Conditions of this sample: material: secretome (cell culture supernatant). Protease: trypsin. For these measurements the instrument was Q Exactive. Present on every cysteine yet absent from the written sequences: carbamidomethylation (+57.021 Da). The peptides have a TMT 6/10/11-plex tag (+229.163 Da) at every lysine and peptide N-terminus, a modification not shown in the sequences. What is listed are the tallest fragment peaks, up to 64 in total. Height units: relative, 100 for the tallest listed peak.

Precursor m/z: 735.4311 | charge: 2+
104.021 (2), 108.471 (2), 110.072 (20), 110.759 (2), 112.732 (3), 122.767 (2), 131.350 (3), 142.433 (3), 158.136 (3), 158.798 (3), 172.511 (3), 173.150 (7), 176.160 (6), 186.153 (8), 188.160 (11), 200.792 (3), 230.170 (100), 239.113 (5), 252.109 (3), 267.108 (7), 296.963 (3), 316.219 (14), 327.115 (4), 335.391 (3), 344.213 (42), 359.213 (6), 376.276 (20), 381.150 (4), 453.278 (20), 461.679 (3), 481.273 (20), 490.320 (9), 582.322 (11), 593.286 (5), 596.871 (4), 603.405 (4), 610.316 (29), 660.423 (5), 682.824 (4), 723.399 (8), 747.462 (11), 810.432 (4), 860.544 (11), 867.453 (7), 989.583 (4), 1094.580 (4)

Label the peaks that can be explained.
110.072 [immonium H], 230.170 [whole tag], 239.113 [int HE-CO], 267.108 [int HE], 316.219 [a1+], 344.213 [b1+], 376.276 [y1+], 453.278 [a2+], 481.273 [b2+], 490.320 [y2+], 582.322 [a3+], 593.286 [b3-NH3+], 603.405 [y3+], 610.316 [b3+], 660.423 [y4+], 723.399 [b4+], 747.462 [y5+], 810.432 [b5+], 860.544 [y6+], 867.453 [b6+], 989.583 [y7+], 1094.580 [b8+]

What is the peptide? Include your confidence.
NHELSGLNK [0.90]